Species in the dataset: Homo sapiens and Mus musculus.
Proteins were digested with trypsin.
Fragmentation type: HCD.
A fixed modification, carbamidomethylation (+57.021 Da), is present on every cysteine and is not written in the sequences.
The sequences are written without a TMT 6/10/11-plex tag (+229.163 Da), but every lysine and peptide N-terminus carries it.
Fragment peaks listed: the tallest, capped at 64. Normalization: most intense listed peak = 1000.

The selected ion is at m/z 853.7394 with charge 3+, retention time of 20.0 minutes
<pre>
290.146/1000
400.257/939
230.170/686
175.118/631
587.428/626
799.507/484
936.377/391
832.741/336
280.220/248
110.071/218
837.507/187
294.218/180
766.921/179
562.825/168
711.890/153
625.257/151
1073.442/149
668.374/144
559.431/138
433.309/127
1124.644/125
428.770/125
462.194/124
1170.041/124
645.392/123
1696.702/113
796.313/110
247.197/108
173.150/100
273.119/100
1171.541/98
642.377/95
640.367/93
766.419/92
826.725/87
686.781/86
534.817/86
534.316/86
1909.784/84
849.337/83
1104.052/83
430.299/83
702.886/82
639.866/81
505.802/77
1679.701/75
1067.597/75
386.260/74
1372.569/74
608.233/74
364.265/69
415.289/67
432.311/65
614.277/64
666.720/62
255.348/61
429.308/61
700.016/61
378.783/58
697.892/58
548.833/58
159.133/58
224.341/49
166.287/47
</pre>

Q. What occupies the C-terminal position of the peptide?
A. Arginine (R)

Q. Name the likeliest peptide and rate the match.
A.
1) KPDGPGGGPGGSHM(+15.99)GGNYGDDR - almost certain

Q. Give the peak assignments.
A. 110.071 (H immonium), 175.118 (y1), 230.170 (tag ion), 273.119 (y2-NH3), 290.146 (y2), 294.218 (b1^2), 400.257 (b3^2), 428.770 (b4^2), 462.194 (y4), 505.802 (b6^2), 534.316 (b7^2), 534.817 (b7^2 13C), 559.431 (a1), 562.825 (b8^2), 587.428 (b1), 608.233 (y5-NH3), 625.257 (y5), 639.866 (b10^2), 640.367 (b10^2 13C), 668.374 (b11^2), 702.886 (b12-H2O^2), 711.890 (b12^2), 796.313 (y7), 799.507 (b3), 936.377 (y9-CH4SO), 1073.442 (y10-CH4SO), 1124.644 (b8), 1696.702 (y19-CH4SO)

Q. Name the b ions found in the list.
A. b1, b3, b4, b6, b7, b8, b10, b11 and b12.

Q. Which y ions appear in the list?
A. y1, y2, y4, y5 and y7.

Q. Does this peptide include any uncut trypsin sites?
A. Count: 0.

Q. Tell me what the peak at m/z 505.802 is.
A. The peak at m/z 505.802 comes from b6^2, that is, the first 6 residues (KPDGPG), charge 2+.